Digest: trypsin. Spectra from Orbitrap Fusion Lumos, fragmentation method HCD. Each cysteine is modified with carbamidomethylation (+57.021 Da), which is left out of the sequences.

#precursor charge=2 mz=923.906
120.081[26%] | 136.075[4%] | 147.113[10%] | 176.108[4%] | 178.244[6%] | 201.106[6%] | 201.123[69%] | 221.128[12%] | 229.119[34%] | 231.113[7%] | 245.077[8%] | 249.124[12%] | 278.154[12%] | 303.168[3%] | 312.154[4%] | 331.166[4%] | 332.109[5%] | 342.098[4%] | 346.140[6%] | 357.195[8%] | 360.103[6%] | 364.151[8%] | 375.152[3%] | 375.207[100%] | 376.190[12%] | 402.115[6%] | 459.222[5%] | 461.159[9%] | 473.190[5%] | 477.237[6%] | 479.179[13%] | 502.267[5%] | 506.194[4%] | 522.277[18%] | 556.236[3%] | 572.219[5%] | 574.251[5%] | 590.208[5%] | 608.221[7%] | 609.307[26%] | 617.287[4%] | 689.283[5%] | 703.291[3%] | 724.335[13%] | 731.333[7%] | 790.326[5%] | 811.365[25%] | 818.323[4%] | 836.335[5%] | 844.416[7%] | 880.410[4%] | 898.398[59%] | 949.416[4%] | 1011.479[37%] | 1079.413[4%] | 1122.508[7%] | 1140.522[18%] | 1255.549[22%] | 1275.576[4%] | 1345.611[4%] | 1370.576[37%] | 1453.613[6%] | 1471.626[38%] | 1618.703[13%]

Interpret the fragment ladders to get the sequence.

The precursor, m/z 923.906 with charge state 2+, has neutral mass 1845.797 Da.

With water plus a proton (19.018) as the starting point, the y ladder from the C-terminus reads:
y1 147.113: +128.095 = K
y2 278.154: +131.041 = M
y3 375.207: +97.053 = P
y4 522.277: +147.070 = F
y5 609.307: +87.030 = S
y6 724.335: +115.028 = D
y7 811.365: +87.030 = S
y8 898.398: +87.033 = S
y9 1011.479: +113.081 = L/I
y10 1140.522: +129.043 = E
y11 1255.549: +115.027 = D
y12 1370.576: +115.027 = D
y13 1471.626: +101.050 = T
y14 1618.703: +147.077 = F
Mass difference, last y ion to MH+: 228.10 = a gap that may be D + L/I, or E + V, or M + P, or N + N (this step gives no order)

Starting from a proton (1.007), the b series reads from the N-terminus:
b2 229.119: +228.112 = a gap that may be D + L/I, or E + V, or M + P (this step gives no order)
b3 376.190: +147.071 = F
b4 477.237: +101.047 = T
b? 836.335: +359.098 = a stretch that the mass alone does not identify
b? 949.416: +113.081 = L/I

Combined: (228.112 Da)FTDDELSSDSFPMK. These steps give only the mass of each gap. L stands for leucine or isoleucine, which have the same mass.

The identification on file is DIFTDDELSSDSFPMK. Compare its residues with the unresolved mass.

Gap 228.112 -> DI (228.111)
The peptide's calculated mass is 1845.798 Da.

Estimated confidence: very high
Peak assignments: y(1) (147.113), y(2) (278.154), y(3) (375.207), y(4) (522.277), y(5) (609.307), y(6) (724.335), y(7) (811.365), y(8) (898.398), y(9) (1011.479), y(10) (1140.522), y(11) (1255.549), y(12) (1370.576), y(13) (1471.626), y(14) (1618.703), b(2) (229.119), b(3) (376.190), b(4) (477.237), b(7) (836.335), b(8) (949.416), y(3)-18 (357.195), y(10)-18 (1122.508), y(13)-18 (1453.613), b(4)-18 (459.222), b(5)-18 (574.251), b(6)-18 (689.283), b(7)-18 (818.323), a(2) (201.123), int(FT-28) (221.128), int(FT-18) (231.113), int(DE) (245.077), int(FT) (249.124), int(TDD) (332.109), int(FTD-18) (346.140), int(DDE) (360.103), int(FTD) (364.151), int(DDEL) (473.190), int(FTDD) (479.179), Imm-F (120.081)